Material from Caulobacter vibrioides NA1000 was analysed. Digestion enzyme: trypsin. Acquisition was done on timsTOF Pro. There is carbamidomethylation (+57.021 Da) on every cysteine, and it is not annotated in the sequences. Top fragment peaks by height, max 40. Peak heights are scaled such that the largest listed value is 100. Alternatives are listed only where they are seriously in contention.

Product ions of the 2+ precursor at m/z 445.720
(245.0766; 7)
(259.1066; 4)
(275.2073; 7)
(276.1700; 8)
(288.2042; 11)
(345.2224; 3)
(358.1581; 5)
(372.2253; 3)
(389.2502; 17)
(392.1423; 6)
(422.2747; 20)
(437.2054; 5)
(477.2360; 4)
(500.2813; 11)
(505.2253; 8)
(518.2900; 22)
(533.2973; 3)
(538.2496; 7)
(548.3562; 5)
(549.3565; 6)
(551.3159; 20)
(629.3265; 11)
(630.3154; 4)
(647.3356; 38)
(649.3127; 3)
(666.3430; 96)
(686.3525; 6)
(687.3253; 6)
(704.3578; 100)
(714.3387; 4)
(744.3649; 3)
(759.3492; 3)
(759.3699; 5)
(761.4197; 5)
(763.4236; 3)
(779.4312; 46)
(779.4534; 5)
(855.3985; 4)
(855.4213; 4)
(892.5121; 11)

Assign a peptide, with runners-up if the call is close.
WGEETLR
Match confidence: high, 99%

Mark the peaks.
288.2042 is y2, 389.2502 is y3, 518.2900 is y4, 647.3356 is y5, 704.3578 is y6, 372.2253 is y3-NH3, 500.2813 is y4-H2O, 629.3265 is y5-H2O, 630.3154 is y5-NH3, 686.3525 is y6-H2O, 687.3253 is y6-NH3, 437.2054 is parent-NH3 2+